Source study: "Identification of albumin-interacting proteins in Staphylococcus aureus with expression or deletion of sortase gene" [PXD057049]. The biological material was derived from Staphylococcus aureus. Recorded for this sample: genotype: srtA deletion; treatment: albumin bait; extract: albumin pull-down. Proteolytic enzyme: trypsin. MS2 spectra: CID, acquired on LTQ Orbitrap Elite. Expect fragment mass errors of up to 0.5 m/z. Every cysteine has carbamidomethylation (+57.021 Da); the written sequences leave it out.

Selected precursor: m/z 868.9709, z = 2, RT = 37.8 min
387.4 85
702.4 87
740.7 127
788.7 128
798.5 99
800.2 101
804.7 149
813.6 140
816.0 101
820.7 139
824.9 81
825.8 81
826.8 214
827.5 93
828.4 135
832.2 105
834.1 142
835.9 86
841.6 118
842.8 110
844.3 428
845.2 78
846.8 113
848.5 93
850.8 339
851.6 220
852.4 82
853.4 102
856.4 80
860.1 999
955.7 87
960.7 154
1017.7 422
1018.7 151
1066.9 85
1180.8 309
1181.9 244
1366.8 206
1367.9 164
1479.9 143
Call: EKLGEYGFQNALIVR [very strong, 99%]
Modifications: none; Monoisotopic mass: 1735.9257 Da; Precursor mass error: +0.9 ppm; Cleavages seen: 8 of 14; Cleavage: one end was not made by the enzyme; Stretches of unproven order: G4-E5, Q9-L12, I13-R15
What each peak is: 860.1 [prec-H2O^2]; 1017.7 [y9]; 1180.8 [y10]; 1181.9 [y10 M+1]; 1366.8 [y12]; 1367.9 [y12 M+1]; 960.7 [y8]; 1018.7 [y9 M+1]; 804.7 [y14^2]; 1479.9 [y13]; 813.6 [y7]; 740.7 [y13^2]; 702.4 [b6-H2O]; 387.4 [y3]